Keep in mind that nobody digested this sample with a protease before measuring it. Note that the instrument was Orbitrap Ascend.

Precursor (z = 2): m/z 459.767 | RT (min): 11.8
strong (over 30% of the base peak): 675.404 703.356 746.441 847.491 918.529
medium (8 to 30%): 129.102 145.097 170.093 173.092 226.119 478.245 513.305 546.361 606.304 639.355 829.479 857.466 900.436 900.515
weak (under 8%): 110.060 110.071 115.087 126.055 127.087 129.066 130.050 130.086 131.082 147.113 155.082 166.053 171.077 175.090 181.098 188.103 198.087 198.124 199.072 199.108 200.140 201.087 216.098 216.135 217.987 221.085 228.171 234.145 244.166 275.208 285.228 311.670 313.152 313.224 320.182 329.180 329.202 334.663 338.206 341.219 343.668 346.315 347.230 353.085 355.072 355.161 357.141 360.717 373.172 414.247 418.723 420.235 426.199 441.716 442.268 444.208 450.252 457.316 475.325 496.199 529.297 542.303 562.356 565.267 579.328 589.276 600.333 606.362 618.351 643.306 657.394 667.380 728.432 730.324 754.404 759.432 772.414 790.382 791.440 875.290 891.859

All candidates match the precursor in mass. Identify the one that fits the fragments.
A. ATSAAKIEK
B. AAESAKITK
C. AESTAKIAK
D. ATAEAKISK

D = ATAEAKISK.

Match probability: 99%
Peak identities: y1-18 = 129.10 | y1-17 = 130.09 | a2 = 145.10 | y1 = 147.11 | b2-18 = 155.08 | b2 = 173.09 | a3 = 216.14 | b3-18 = 226.12 | y2 = 234.15 | int AKI = 313.22 | int EAK = 329.18 | y6-18(2+) = 329.20 | y6(2+) = 338.21 | y3 = 347.23 | b4-18 = 355.16 | b4 = 373.17 | b5-18 = 426.20 | int EAKI = 442.27 | b5 = 444.21 | y4-18 = 457.32 | y4 = 475.33 | y5 = 546.36 | y6-18 = 657.39 | b7-18 = 667.38 | y6 = 675.40 | y7-18 = 728.43 | y7 = 746.44 | b8-18 = 754.40 | b8 = 772.41 | y8-18 = 829.48 | y8 = 847.49 | parent = 918.53
Probable second peptide in the scan: KGQPPAPPK (2+, m/z 460.27): y2 = 244.17 | y3 = 341.22 | b6 = 579.33 | y6 = 606.36 | y8 = 791.44